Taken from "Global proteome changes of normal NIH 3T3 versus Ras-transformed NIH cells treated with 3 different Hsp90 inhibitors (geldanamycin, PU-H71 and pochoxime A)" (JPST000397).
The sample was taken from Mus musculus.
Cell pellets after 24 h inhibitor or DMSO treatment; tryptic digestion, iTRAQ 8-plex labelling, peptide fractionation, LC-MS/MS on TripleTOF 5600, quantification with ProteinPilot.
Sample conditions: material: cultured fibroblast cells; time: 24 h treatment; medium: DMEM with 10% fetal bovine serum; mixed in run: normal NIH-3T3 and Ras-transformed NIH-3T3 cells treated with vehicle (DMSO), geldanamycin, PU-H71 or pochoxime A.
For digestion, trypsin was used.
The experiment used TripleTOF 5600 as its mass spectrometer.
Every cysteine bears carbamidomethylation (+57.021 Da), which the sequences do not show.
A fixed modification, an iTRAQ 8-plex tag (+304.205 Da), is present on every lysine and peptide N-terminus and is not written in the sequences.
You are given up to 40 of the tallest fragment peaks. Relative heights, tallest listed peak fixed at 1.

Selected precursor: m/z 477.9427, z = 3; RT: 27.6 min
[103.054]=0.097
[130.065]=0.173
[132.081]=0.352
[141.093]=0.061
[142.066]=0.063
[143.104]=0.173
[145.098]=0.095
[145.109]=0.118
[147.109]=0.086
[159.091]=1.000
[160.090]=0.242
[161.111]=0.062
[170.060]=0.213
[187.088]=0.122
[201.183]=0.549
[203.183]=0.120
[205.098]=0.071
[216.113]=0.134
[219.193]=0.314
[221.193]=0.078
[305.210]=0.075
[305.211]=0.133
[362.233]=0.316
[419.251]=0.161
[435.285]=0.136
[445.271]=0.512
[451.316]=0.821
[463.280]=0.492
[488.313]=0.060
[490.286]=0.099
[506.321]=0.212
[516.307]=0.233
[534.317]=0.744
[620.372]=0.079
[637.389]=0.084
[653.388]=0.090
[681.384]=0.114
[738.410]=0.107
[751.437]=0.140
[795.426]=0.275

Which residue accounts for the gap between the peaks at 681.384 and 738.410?
The residue matching the gap of 57.026 is glycine (G), residue mass 57.021.

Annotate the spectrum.
451.32 y1; 637.39 y2; 751.44 y4; 362.23 b1; 463.28 b2; 534.32 b3; 681.38 b4; 738.41 b5; 795.43 b6; 620.37 y2-NH3; 445.27 b2-H2O; 516.31 b3-H2O; 435.29 a2; 506.32 a3; 653.39 a4; 205.10 FG internal; 159.09 W immonium; 305.21 intact tag

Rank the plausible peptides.
1. GTAFGGWK (prob. 99%)